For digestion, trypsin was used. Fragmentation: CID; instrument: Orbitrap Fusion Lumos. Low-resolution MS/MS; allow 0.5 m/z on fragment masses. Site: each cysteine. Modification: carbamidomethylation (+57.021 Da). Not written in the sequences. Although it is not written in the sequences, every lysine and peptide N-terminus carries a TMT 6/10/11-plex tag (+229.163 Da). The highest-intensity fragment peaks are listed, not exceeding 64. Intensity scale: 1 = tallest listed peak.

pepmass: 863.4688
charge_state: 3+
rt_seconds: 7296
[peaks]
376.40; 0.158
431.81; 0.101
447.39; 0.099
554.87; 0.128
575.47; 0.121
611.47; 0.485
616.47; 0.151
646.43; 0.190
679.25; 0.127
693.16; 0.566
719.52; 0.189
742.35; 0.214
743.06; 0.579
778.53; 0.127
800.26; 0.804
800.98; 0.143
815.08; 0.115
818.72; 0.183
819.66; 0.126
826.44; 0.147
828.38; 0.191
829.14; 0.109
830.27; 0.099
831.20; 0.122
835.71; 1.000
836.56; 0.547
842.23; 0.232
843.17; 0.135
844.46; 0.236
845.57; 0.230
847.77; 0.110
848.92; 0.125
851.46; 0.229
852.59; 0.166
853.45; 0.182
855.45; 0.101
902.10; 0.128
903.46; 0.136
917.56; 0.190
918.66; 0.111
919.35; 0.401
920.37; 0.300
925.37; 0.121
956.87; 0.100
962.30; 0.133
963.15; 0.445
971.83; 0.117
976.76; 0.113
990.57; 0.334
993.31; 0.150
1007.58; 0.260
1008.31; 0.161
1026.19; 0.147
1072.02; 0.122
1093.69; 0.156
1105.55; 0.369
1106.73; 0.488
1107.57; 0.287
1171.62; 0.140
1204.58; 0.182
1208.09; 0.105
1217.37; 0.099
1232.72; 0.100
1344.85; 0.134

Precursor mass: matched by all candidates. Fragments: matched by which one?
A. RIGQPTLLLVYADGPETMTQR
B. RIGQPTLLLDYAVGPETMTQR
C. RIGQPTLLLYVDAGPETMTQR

C - RIGQPTLLLYVDAGPETMTQR.

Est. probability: 98%
Annotated peaks:
y7²⁺	431.81
y8 +G	919.35
y9 +A	990.57
y10 +D	1105.55
y11 +V	1204.58
b8²⁺	554.87
b9²⁺ +L	611.47
b10²⁺ +Y	693.16
b11²⁺ +V	742.35
b12²⁺ +D	800.26
b13²⁺ +A	835.71
b20²⁺	1208.09
y7-H2O	844.46
y8 M+1	920.37